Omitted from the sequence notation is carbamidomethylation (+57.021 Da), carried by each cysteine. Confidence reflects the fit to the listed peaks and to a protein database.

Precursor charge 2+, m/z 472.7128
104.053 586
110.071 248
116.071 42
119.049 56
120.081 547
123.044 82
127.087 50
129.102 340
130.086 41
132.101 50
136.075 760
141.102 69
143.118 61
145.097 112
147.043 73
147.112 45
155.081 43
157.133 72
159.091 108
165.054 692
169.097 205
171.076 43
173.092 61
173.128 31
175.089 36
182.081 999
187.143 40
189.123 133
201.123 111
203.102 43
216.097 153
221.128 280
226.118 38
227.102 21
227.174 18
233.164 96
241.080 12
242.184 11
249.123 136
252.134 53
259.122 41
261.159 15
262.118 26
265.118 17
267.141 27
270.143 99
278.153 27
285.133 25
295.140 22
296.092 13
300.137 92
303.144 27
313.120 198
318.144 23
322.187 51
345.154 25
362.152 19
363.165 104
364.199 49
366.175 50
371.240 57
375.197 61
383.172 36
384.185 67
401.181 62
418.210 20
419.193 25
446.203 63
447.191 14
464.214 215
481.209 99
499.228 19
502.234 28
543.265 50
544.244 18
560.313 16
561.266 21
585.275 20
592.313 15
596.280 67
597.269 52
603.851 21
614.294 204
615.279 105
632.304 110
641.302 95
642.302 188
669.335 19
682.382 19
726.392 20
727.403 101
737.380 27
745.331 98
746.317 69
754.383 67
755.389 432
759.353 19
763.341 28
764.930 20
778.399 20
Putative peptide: TFNTPAMY
Assignment confidence: 0.99
Theoretical neutral mass: 943.4110 Da; Bonds covered: 6 of 7; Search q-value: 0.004; Order not shown by the fragments: T1-F2
Annotated peaks: 104.053 imm(M), 120.081 imm(F), 136.075 imm(Y), 141.102 internal-PA-CO, 169.097 internal-PA, 182.081 y1, 216.097 internal-NT, 221.128 a2, 249.123 b2, 252.134 internal-TPA-H2O, 262.118 internal-FN, 270.143 internal-TPA, 300.137 internal-PAM, 313.120 y2, 345.154 b3-H2O, 363.165 b3, 384.185 internal-NTPA, 446.203 b4-H2O, 447.191 b4-NH3, 464.214 b4, 481.209 y4, 544.244 b5-NH3, 561.266 b5, 614.294 b6-H2O, 615.279 b6-NH3, 632.304 b6, 745.331 b7-H2O, 746.317 b7-NH3, 763.341 b7

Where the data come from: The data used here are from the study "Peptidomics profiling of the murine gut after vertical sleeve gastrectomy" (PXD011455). The sample was prepared from Mus musculus. Digestion: none; peptides measured without protease treatment. These spectra were measured on Q Exactive.